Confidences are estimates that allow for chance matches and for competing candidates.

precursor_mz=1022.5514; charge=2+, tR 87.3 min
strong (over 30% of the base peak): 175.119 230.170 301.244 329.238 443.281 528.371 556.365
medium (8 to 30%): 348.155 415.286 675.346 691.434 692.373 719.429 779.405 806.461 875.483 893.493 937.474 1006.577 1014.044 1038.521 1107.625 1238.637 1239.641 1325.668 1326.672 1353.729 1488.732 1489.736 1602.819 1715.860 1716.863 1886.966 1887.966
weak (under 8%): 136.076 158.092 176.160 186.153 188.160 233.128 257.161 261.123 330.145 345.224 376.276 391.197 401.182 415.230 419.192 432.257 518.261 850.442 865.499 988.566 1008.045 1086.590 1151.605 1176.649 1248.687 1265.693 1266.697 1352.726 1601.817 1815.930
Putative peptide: (tmt)-VNLYSSLTSASPYSAVR (high)
PTMs: a TMT 6/10/11-plex tag on the N-terminus | Elemental formula: C88[13C]4H147N22[15N]O29 | Mass error: +2.1 ppm | Share of listed intensity explained: 87% | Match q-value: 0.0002 | Order not fixed by the main ion series: P12-Y13, A15-V16
Fragment ions: 136.076 immonium Y | 158.092 y1-NH3+ | 175.119 y1+ | 230.170 cleaved tag | 233.128 internal-PY-CO | 257.161 y2-NH3+ | 261.123 internal-PY | 301.244 a1+ | 329.238 b1+ | 330.145 internal-SPY-H2O | 345.224 y3+ | 348.155 internal-SPY | 391.197 internal-NLY | 415.230 y4-NH3+ | 415.286 a2+ | 419.192 internal-ASPY | 432.257 y4+ | 443.281 b2+ | 518.261 internal-PYSAV | 528.371 a3+ | 556.365 b3+ | 675.346 y6-NH3+ | 691.434 a4+ | 692.373 y6+ | 719.429 b4+ | 779.405 y7+ | 806.461 b5+ | 850.442 y8+ | 865.499 a6+ | 875.483 b6-H2O+ | 893.493 b6+ | 937.474 y9+ | 988.566 b7-H2O+ | 1006.577 b7+ | 1014.044 precursor-NH3++ | 1038.521 y10+ | 1107.625 b8+ | 1151.605 y11+ | 1176.649 b9-H2O+ | 1238.637 y12+ | 1239.641 y12+ isotope | 1265.693 b10+ | 1266.697 b10+ isotope | 1325.668 y13+ | 1326.672 y13+ isotope | 1352.726 b11+ | 1353.729 b11+ isotope | 1488.732 y14+ | 1489.736 y14+ isotope | 1601.817 y15+ | 1715.860 y16+

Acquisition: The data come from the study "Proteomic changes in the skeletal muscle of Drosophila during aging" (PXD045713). Source species: Drosophila melanogaster. Recorded for this sample: run type: fraction series; strain: w1118; material: thorax (skeletal muscle), male; mixed conditions: age 1 week and 8 weeks; fraction: 11. Enzyme used for proteolysis: trypsin. The measurements used Orbitrap Fusion as the mass spectrometer and HCD for fragmentation.